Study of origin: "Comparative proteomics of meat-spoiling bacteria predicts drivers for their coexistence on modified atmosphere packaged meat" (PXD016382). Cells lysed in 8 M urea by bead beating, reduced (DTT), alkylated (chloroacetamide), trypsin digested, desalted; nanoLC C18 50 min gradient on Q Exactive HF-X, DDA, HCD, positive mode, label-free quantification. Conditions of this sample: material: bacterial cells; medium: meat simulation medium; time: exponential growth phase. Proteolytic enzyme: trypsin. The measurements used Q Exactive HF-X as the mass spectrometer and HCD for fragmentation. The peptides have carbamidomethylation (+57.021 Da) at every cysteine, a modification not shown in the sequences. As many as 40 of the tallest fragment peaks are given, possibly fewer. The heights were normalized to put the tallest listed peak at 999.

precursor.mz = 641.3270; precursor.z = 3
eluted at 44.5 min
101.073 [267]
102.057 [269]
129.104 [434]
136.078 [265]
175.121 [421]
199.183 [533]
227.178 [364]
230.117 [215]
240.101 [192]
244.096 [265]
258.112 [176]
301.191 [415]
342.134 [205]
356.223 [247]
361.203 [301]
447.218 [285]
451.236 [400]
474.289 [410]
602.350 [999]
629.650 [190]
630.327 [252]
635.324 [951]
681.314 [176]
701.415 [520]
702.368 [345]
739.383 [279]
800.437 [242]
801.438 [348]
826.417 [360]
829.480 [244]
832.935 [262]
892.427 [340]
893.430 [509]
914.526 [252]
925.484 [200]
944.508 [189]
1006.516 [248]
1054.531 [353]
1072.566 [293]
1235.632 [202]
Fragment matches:
| m/z | ion |
|---|---|
| 101.073 | a1 |
| 102.057 | Imm-E |
| 136.078 | Imm-Y |
| 175.121 | y1 |
| 230.117 | a2 |
| 240.101 | b2-18 |
| 244.096 | int. DQ |
| 258.112 | b2 |
| 342.134 | b3-17 |
| 361.203 | y2 |
| 474.289 | y3 |
| 602.350 | y4 |
| 635.324 | prec-18^3+ |
| 701.415 | y5 |
| 829.480 | y6 |
| 832.935 | y14^2+ |
| 944.508 | y7 |
| 1072.566 | y9 |
| 1235.632 | y10 |
Candidates:
  QETAEKYGADQVQLWR	99%
PTMs: none; Formula: C84H128N24O28; Intensity explained: 50%; Backbone bonds with an ion: 10 of 15; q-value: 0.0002; Protein: 2,3-bisphosphoglycerate-dependent phosphoglycerate mutase (gpmA, A0AAW9K2P9); Location: 98-113; Taxon: Carnobacterium maltaromaticum; Precursor neutral mass: 1920.959 Da
Probably co-isolated: HAEIPTNEILVATNNPGK (3+), giving y3 301.191, b4 451.236, y6 630.327, y8 800.437, b8 892.427